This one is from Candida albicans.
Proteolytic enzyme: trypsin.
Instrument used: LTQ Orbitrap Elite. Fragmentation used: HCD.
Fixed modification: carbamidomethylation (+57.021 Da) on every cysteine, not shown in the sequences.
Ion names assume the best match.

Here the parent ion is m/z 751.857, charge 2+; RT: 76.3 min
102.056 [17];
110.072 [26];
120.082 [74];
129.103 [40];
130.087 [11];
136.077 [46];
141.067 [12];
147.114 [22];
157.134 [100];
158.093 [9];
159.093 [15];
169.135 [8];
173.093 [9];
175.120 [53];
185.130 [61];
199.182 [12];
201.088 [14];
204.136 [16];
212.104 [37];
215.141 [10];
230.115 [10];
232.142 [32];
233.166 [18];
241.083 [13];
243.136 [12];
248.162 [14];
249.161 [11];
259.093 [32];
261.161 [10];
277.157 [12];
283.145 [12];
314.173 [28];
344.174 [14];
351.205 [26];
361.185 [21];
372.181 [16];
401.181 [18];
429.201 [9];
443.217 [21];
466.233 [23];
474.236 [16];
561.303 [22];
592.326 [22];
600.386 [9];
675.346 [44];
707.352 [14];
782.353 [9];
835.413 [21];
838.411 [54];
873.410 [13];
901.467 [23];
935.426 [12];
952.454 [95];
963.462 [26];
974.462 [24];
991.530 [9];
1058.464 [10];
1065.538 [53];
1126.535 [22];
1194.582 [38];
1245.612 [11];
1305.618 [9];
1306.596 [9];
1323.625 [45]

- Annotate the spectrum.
  - 120.082: imm(F)
- 175.120: y1
- 136.077: imm(Y)
- 212.104: b3-H2O
- 963.462: y8
- 592.326: y5
- 1126.535: y9
- 835.413: y7
- 707.352: y6
- 141.067: b2-H2O
- 230.115: b3
- 158.093: y1-NH3

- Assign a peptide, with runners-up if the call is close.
  GTAFYQQDGVNFR (0.99)

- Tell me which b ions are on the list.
  b3.